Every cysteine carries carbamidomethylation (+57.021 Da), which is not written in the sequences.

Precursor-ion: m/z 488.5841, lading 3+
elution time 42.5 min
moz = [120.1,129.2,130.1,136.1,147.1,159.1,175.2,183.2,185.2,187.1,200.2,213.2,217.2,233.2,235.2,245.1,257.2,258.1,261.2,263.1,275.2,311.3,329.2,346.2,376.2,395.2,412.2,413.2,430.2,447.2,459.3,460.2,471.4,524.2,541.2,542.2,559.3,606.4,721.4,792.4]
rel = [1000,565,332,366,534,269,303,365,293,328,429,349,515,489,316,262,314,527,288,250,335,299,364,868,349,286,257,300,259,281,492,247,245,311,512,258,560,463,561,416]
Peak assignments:
| m/z | ion |
|---|---|
| 120.1 | immonium F |
| 129.2 | y(1)-H2O |
| 147.1 | y(1) |
| 200.2 | b(2) |
| 257.2 | y(2)-H2O |
| 275.2 | y(2) |
| 311.3 | b(3)-H2O |
| 329.2 | b(3) |
| 346.2 | y(3) |
| 412.2 | b(4)-H2O |
| 430.2 | b(4) |
| 459.3 | y(4) |
| 541.2 | b(5)-H2O |
| 559.3 | b(5) |
| 606.4 | y(5) |
| 721.4 | y(6) |
| 792.4 | y(7) |
Hits:
- QAETEIADFIAQK, 99%
Modified residues: none
Elemental formula: C64H102N16O23
Mass error: +0.1 ppm
Intensity explained: 52%
From protein: Protein GnsA (gnsA, P0AC92)
Observed mass: 1462.730 Da
Residues whose order the peaks leave open: Q1-A2

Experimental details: The sample under study is from Escherichia coli. Experimental condition: material: cell pellet; medium: Mueller-Hinton II broth; time: overnight culture. The proteins were cleaved with trypsin. Instrument used: Orbitrap Fusion Lumos. Fragmentation used: HCD. The fragment scans are low resolution (about ±0.5 m/z).